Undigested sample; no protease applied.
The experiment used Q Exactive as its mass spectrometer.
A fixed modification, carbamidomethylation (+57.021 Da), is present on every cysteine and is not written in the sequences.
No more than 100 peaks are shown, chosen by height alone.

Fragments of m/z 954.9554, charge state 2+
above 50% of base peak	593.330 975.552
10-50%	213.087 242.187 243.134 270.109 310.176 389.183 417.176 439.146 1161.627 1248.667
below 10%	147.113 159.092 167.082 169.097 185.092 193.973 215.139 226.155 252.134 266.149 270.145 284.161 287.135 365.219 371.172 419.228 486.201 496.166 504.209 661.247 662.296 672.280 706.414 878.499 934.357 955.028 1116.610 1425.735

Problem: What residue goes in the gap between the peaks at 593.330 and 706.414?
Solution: Peak-to-peak difference 113.084; matches leucine or isoleucine (L/I), residue mass 113.084.

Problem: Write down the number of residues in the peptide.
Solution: 17 amino acid residues.

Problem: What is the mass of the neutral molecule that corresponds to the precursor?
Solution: Evaluating 2 × (m/z − 1.00728) gives 1907.896 Da.

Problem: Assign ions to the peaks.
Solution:
m/z 147.113: y1
m/z 159.092: imm. W
m/z 167.082: internal PS-H2O
m/z 169.097: internal PA
m/z 185.092: internal PS
m/z 213.087: internal DP
m/z 215.139: internal TL
m/z 252.134: internal PAT-H2O
m/z 266.149: internal PSV-H2O
m/z 270.109: internal PDG
m/z 270.145: internal PAT
m/z 284.161: internal PSV
m/z 310.176: y2
m/z 371.172: internal SWP
m/z 417.176: internal PDGF
m/z 439.146: b4-H2O
m/z 496.166: b5-H2O
m/z 504.209: internal PDGFS
m/z 593.330: y5
m/z 661.247: b6
m/z 706.414: y6
m/z 878.499: y8
m/z 934.357: b8
m/z 975.552: y9
m/z 1161.627: y10
m/z 1248.667: y11

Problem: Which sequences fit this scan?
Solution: EDPDGFSWPATLPSVYK (prob. 99%)

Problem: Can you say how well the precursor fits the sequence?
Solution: The theoretical value, m/z 954.9543, yields a relative error of +1.1 ppm.